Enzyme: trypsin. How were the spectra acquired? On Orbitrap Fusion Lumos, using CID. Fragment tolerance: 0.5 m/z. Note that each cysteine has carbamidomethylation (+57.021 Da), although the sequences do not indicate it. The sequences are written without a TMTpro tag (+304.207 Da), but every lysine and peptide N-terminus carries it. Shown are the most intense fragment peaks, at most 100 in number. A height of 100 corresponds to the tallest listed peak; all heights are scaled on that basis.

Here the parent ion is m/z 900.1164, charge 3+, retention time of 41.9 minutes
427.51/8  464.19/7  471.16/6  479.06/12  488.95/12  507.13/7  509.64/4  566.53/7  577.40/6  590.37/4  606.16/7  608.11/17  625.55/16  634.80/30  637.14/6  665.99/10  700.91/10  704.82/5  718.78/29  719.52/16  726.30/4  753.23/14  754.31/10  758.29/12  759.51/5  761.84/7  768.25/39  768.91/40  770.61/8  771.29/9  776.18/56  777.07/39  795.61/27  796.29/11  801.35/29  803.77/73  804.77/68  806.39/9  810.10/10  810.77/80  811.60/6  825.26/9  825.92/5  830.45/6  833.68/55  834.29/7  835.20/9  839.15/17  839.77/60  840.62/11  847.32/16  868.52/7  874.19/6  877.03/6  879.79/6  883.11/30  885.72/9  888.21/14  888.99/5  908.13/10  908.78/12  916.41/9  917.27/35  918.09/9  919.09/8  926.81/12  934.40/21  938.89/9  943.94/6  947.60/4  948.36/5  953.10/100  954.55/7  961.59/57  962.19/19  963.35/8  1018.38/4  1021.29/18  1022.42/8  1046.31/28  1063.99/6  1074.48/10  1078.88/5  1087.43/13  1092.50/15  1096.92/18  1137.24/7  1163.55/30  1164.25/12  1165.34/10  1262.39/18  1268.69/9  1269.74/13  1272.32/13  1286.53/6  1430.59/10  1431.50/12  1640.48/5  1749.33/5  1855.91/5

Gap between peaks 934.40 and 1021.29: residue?
Peak-to-peak difference 86.89; matches serine (S), residue mass 87.03.

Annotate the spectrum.
507.13 is y4 | 509.64 is b7(2+) | 608.11 is y5 | 634.80 is b9(2+) | 718.78 is b11(2+) | 758.29 is y7-H2O | 768.91 is b12(2+) | 776.18 is y7 | 803.77 is b13(2+) | 810.77 is b22(3+) | 830.45 is b14-H2O(2+) | 839.15 is b14(2+) | 847.32 is y8 | 883.11 is b15(2+) | 917.27 is b16-H2O(2+) or y9-NH3 | 926.81 is b16(2+) | 934.40 is y9 | 953.10 is b17-H2O(2+) | 954.55 is y20-H2O(2+) | 961.59 is b17(2+) | 1018.38 is b7 | 1021.29 is y10 | 1022.42 is y10+i | 1046.31 is b19(2+) | 1087.43 is b20-H2O(2+) | 1092.50 is y11 | 1096.92 is b20(2+) | 1163.55 is b8-H2O or y12 | 1262.39 is y13 | 1268.69 is b9 | 1430.59 is y15

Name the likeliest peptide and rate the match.
SRPQASSYSPAVAASSAPATHTSY
Match confidence: 0.99

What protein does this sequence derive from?
Isoform 2 of LIM domain-binding protein 3 (LDB3, O75112-2), residues 251 to 274.